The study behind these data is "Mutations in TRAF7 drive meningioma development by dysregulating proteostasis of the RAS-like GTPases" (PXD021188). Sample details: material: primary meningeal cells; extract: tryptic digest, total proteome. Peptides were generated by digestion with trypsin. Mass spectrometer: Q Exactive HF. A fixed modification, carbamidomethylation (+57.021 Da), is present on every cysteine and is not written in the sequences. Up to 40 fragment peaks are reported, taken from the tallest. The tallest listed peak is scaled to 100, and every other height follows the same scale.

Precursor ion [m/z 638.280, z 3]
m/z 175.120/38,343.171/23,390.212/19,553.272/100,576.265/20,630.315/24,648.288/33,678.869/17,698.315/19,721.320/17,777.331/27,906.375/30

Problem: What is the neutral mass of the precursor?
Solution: Neutral mass: 1911.818 Da; formula: (m/z − 1.00728) × 3.

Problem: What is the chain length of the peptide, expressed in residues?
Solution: The peptide is 15 residues long.

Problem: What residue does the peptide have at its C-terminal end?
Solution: Arginine, i.e. R.

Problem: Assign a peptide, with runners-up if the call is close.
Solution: ADRESRYEEEEEQSR, probability 99%

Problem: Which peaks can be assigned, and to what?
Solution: 175.120 [y1], 648.288 [y5], 906.375 [y7], 777.331 [y6], 343.171 [b3], 698.315 [b6-NH3], 390.212 [y3], 721.320 [y11++]

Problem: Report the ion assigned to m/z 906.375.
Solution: At m/z 906.375 the ion is y7, which denotes the last 7 residues (EEEEQSR), charge 1+.